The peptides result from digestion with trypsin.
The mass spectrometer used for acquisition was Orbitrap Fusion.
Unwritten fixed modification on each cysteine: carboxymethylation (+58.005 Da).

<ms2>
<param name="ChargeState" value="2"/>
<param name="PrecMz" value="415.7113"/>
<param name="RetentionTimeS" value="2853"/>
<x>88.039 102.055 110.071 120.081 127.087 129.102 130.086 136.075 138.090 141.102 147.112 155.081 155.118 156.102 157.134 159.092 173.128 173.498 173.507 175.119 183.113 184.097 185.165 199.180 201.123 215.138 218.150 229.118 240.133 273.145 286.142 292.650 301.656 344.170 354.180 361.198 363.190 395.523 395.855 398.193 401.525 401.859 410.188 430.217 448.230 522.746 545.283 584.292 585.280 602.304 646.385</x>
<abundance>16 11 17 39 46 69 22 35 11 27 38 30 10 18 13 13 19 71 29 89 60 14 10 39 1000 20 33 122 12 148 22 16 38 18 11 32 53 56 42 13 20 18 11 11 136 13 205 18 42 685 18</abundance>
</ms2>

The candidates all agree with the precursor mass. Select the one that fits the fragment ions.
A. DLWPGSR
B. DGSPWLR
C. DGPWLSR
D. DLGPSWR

D. In terms of matched b and y ions, the counts are 4 for A, 1 for B, 1 for C and 9 for D.

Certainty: confident, 99%
Marked peaks: a1+ at 88.039; internal-GP-CO at 127.087; internal-GP at 155.081; immonium W at 159.092; y1+ at 175.119; a2+ at 201.123; b2+ at 229.118; y4++ at 273.145; b3+ at 286.142; y5-H2O++ at 292.650; y5++ at 301.656; y2-NH3+ at 344.170; y2+ at 361.198; y3-H2O+ at 430.217; y3+ at 448.230; y4+ at 545.283; y5-H2O+ at 584.292; y5-NH3+ at 585.280; y5+ at 602.304